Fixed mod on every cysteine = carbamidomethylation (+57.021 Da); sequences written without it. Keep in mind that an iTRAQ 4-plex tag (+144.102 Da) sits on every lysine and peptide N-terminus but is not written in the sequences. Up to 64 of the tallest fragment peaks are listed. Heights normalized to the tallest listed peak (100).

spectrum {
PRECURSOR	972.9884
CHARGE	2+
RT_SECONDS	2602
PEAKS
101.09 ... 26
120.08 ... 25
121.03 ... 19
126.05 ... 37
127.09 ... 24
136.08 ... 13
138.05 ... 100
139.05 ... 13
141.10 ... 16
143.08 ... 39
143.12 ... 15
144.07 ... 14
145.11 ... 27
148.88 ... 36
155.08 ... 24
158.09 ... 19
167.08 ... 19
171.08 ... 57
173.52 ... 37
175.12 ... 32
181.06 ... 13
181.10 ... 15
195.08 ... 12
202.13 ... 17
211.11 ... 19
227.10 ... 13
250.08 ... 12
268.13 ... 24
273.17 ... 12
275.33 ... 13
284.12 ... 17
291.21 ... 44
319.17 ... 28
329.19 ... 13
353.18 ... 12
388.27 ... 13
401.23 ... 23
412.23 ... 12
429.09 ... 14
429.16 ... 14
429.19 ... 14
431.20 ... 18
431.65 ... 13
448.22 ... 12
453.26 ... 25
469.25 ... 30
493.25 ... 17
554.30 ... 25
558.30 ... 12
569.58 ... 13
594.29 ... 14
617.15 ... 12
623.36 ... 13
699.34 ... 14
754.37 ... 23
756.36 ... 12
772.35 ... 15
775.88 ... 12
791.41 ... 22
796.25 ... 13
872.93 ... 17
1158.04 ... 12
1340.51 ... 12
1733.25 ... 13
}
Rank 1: GPPGPM(+15.99)GPPGLAGPPGESGR
Confidence in the match: strong
Close rivals: none close
Elemental formula: C81[13C]3H133N24[15N]O26S; Theoretical neutral mass: 1943.9645 Da; Intensity explained: 16%; Bond coverage: 8 of 19; Protein match: Collagen alpha-1(I) chain (COL1A1, P02452); Position in protein: 995-1014
Annotation: 175.12 = y1, 319.17 = y3, 448.22 = y4, 699.34 = y7, 756.36 = y8, 202.13 = b1, 453.26 = b4, 754.37 = b7, 158.09 = y1-NH3, 145.11 = cleaved tag

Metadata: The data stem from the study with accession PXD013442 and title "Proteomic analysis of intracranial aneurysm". The sample was sourced from Homo sapiens. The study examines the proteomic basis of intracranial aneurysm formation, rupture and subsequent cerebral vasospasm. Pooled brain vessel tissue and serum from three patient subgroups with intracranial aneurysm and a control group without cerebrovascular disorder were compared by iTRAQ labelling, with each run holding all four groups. Sample details: material: brain vessel tissue; groups in itraq mix: control and three intracranial aneurysm subgroups (pooled). For digestion, trypsin was used. Peptides were fragmented with HCD and the spectra were recorded on LTQ Orbitrap.